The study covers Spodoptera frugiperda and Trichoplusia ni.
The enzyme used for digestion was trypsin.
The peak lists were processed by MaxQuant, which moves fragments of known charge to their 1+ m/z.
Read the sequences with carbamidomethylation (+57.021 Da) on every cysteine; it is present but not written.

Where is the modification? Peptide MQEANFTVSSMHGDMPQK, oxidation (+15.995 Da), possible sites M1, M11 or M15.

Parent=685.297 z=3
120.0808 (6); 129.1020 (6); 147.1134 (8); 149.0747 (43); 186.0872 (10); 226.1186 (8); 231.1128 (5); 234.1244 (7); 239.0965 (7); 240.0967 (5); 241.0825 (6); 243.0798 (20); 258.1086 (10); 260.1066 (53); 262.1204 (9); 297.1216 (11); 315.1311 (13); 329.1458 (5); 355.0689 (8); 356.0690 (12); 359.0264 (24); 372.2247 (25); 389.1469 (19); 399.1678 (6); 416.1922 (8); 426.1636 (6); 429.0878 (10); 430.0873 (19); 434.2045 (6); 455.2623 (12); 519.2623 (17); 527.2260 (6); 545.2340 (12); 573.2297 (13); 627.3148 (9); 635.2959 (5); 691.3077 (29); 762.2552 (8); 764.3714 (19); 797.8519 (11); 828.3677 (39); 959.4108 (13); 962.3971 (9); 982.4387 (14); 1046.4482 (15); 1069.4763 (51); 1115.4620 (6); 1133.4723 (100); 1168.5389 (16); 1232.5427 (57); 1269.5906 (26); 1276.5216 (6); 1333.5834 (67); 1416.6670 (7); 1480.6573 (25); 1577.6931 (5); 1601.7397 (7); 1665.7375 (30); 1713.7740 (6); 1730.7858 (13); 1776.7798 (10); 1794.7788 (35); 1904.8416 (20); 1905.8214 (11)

The modification is on M15: MQEANFTVSSMHGDM[Oxidation]PQK. The assignment to M15 agrees with y4 at 519.2623, y6 at 691.3077 and y7 at 828.3677, while the assignment to M11 does not. The modification must be on M15, not on M1, to fit y10 at 1133.4723, y11 at 1232.5427 and y12 at 1333.5834.

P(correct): 99%
Peak assignments: y10 = 1133.4723, y12 = 1333.5834, y11 = 1232.5427, b2 = 260.1066, y10-CH4SO = 1069.4763, y7 = 828.3677, y16 = 1794.7788, y15 = 1665.7375, y6 = 691.3077, y12-CH4SO = 1269.5906, y3 = 372.2247, y13 = 1480.6573, b2-NH3 = 243.0798, y17-H2O = 1904.8416, y7-CH4SO = 764.3714, b3 = 389.1469, y4 = 519.2623, y11-CH4SO = 1168.5389, y9 = 1046.4482, y9-CH4SO = 982.4387, y8 = 959.4108, EAN internal = 315.1311, y16-CH4SO = 1730.7858, y4-CH4SO = 455.2623, y17-NH3 = 1905.8214, y14^2+ = 797.8519, EAN-H2O internal = 297.1216, QE internal = 258.1086, y16-H2O = 1776.7798, AN internal = 186.0872, y6-CH4SO = 627.3148, NF internal = 262.1204, PQ internal = 226.1186, y1 = 147.1134, y15-CH4SO = 1601.7397, NF-CO internal = 234.1244, y13-CH4SO = 1416.6670, y1-H2O = 129.1020, ANFT internal = 434.2045, y10-H2O = 1115.4620, Imm-F = 120.0808, QE-H2O internal = 240.0967, QEA internal = 329.1458